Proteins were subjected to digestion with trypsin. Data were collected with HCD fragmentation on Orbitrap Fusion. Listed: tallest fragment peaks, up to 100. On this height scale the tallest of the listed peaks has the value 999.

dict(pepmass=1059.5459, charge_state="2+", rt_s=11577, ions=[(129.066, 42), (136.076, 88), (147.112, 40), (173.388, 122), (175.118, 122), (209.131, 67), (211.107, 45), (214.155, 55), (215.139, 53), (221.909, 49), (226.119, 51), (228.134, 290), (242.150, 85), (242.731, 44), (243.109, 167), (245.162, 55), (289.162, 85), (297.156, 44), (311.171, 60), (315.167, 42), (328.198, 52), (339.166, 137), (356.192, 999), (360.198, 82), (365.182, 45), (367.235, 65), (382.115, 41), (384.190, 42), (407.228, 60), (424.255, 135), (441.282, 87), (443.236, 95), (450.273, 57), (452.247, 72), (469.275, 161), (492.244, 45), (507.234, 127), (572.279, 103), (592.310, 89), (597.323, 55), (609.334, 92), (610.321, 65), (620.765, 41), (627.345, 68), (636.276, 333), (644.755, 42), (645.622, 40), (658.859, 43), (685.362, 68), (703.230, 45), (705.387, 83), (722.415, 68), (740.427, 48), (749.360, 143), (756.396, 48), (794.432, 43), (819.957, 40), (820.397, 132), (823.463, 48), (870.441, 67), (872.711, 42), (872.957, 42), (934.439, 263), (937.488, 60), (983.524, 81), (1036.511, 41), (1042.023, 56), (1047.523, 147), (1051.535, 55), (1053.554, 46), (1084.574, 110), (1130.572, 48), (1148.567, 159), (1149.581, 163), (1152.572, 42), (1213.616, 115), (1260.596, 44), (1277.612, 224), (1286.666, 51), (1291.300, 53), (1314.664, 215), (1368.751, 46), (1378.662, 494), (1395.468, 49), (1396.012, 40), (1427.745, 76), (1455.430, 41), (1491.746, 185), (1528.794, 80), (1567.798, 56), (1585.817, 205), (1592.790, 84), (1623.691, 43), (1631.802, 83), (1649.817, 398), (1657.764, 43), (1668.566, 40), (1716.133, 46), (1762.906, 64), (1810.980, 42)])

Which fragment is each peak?
175.118 (y1 +R), 289.162 (y2 +N), 360.198 (y3 +A), 507.234 (y4 +M[Oxidation]), 636.276 (y5 +E), 749.360 (y6 +I), 820.397 (y7 +A), 934.439 (y8 +N), 1047.523 (y9 +L), 1148.567 (y10 +T), 1277.612 (y11 +E), 1378.662 (y12 +T), 1491.746 (y13 +L), 1592.790 (y14 +T), 1649.817 (y15 +G), 1762.906 (y16 +I), 228.134 (b2 +LN), 356.192 (b3 +Q), 469.275 (b4 +I), 627.345 (b6 +GT), 740.427 (b7 +L), 443.236 (y4-CH4SO), 572.279 (y5-CH4SO), 685.362 (y6-CH4SO), 756.396 (y7-CH4SO), 870.441 (y8-CH4SO), 983.524 (y9-CH4SO), 1084.574 (y10-CH4SO), 1213.616 (y11-CH4SO), 1260.596 (y11-NH3), 1314.664 (y12-CH4SO), 1427.745 (y13-CH4SO), 1528.794 (y14-CH4SO), 1585.817 (y15-CH4SO), 1631.802 (y15-H2O), 211.107 (b2-NH3), 339.166 (b3-NH3), 452.247 (b4-NH3), 609.334 (b6-H2O), 610.321 (b6-NH3), 722.415 (b7-H2O), 823.463 (b8-H2O), 1053.554 (b10-H2O), 328.198 (a3), 441.282 (a4), 214.155 (internal QI-CO), 215.139 (internal TL), 242.150 (internal QI), 243.109 (internal NQ)

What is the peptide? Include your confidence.
LNQIGTLTETLNAIEM[Oxidation]ANR
Confidence: near certain, 99%